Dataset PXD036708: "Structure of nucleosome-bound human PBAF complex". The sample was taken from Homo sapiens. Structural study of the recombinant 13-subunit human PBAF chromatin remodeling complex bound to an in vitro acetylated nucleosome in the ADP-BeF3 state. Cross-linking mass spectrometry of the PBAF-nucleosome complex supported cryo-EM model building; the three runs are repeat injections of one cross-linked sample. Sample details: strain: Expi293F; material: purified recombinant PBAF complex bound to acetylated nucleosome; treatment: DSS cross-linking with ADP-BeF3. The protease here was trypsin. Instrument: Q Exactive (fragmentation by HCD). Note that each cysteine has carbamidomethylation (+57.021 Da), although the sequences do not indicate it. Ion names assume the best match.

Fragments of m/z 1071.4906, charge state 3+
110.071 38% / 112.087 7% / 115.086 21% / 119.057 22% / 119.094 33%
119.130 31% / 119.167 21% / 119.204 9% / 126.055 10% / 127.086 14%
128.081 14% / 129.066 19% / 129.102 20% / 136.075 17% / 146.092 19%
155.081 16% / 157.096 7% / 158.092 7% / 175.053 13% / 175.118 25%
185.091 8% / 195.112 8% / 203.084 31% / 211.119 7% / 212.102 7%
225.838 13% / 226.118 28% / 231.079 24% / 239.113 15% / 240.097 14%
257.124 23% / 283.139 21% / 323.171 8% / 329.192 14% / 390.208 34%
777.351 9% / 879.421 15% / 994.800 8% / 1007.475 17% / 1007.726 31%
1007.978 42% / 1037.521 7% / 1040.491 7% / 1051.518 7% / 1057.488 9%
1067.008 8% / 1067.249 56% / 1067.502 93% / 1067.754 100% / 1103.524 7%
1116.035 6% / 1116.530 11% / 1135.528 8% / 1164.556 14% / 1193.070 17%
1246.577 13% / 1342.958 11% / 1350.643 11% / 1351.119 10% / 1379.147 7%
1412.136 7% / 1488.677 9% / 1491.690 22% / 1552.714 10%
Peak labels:
ion	m/z
y21 2+	1067.502
y3	390.208
a2	203.084
y1	175.118
b2	231.079
y30 2+	1491.690
int(PQG)	283.139
immonium Y	136.075
y24 2+	1193.070
y23 2+	1164.556
y12	1246.577
y22 2+ 13C	1116.530
y27 2+	1350.643
y30 3+	994.800
y1-NH3	158.092
b29 2+	1412.136
y28 2+	1379.147
immonium R-NH3	112.087
y22 2+	1116.035
Peptide call: M(+15.99)T(-18.01)PQGPSMGPPGYGGNPSVRPGLAQSGMDQSR (0.40)